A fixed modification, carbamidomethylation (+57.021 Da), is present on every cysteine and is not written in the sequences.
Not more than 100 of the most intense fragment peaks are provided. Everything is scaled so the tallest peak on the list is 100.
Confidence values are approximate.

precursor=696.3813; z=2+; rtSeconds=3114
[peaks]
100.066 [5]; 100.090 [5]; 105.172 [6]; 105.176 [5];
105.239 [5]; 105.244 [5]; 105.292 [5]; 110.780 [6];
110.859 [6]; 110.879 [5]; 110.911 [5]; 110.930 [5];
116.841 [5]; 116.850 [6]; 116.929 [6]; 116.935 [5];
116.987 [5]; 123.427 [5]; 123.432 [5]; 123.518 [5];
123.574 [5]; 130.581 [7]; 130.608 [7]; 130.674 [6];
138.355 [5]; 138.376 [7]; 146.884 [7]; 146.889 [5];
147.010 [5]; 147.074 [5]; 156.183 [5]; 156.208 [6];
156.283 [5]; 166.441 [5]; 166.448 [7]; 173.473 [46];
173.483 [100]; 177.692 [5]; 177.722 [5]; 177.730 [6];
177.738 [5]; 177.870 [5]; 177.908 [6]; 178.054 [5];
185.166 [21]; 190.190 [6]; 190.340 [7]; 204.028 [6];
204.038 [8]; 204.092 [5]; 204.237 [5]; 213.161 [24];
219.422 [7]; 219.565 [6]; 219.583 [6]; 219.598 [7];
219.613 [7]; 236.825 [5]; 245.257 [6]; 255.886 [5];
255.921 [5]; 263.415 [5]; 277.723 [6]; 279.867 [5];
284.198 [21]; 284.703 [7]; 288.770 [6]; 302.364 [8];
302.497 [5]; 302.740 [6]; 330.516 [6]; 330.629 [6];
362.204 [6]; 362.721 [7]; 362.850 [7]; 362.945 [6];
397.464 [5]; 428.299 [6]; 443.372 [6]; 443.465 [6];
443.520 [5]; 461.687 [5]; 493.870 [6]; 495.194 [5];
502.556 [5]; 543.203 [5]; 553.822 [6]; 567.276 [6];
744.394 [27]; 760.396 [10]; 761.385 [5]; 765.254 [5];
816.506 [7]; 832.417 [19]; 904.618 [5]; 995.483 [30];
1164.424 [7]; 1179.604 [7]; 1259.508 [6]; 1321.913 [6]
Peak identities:
362.204,y3
761.385,y7
832.417,y8
995.483,y9
1179.604,y11
213.161,b2
284.198,b3
185.166,a2
Leading candidate: VLALYADNAVSQK (confidence 99%)
PTMs: none
Calculated mass: 1390.7456 Da
Precursor error: +1.7 ppm
Explained intensity: 16%
Cleavages seen: 6 of 12
Protein: Efflux transporter, RND family, MFP subunit (DVU_0060, Q72G03)
Residues: 130-142
Species: Nitratidesulfovibrio vulgaris
Observed mass: 1390.748 Da
Residues the ladder does not order: V1-L2, D7-V10, S11-K13

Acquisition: Species sampled: Nitratidesulfovibrio vulgaris str. Hildenborough. Recorded for this sample: strain: Hildenborough DSM 644; material: whole cell pellet; treatment: no sulfamethoxazole; dose: 0 µM; medium: hydrogen, acetate, sulfate; time: day 31, late stationary phase; extract: tryptic digest of crude extract. Protein digestion was performed with trypsin. Data were collected with HCD fragmentation on Orbitrap Fusion.